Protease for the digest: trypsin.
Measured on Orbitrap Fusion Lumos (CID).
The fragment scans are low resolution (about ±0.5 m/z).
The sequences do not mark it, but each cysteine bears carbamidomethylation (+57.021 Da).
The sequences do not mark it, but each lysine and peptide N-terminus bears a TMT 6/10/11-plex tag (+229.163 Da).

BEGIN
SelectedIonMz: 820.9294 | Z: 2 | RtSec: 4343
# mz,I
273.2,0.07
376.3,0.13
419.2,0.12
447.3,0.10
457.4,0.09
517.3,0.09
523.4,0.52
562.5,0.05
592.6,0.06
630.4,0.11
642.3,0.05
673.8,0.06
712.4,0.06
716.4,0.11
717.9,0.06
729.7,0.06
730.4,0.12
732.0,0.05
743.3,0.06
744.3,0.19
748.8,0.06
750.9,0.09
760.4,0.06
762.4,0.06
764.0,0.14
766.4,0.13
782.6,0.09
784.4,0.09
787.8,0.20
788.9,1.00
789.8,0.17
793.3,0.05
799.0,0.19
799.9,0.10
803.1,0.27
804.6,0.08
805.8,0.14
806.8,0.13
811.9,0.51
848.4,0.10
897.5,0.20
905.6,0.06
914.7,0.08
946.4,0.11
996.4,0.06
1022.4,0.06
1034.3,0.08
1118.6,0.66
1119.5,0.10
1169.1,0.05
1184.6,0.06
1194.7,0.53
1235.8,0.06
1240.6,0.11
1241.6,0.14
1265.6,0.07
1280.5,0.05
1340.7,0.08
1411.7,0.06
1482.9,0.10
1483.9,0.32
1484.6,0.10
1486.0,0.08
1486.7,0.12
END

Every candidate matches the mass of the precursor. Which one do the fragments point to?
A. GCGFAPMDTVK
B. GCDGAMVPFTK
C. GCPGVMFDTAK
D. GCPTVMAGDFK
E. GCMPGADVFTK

Best fit: D

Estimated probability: 0.99
Identified fragments: y1 376.3, a2 419.2, b2 447.3, y2 523.4, a5 716.4, b5 744.3, y5 766.4, p-H2O 2+ 811.9, y6 897.5, b7 946.4, b9 1118.6, b9 isotope 1119.5, y9 1194.7, b10 1265.6